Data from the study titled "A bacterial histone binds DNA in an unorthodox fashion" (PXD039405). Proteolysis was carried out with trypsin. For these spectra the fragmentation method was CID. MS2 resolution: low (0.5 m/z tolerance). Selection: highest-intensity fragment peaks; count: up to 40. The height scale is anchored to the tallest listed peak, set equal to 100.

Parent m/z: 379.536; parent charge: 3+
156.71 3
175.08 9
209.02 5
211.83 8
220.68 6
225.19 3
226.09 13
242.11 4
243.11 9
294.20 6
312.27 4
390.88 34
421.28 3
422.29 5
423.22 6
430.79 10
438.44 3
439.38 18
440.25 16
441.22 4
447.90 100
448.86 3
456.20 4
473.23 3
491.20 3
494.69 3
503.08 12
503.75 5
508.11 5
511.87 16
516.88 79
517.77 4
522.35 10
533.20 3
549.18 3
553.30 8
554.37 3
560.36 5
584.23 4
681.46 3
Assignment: NQNVQLQHR
Probability correct: 99%
Mods: none; Chemical formula: C46H77N19O15; Monoisotopic mass: 1135.5847 Da; Protein match: Swiss Army Knife 2H phosphoesterase domain-containing protein (B9G79_08870, A0A1Z3N891); Species: Bdellovibrio bacteriovorus; Neutral mass: 1135.586 Da
Matched peaks:
447.90: y7^2
390.88: y6^2
440.25: y3
511.87: y8^2
226.09: b2-NH3
243.11: b2
175.08: y1
553.30: y4
294.20: y2-H2O
423.22: y3-NH3
312.27: y2
456.20: b4
441.22: y3 13C
584.23: b5
225.19: b2-H2O
554.37: y4 13C
681.46: y5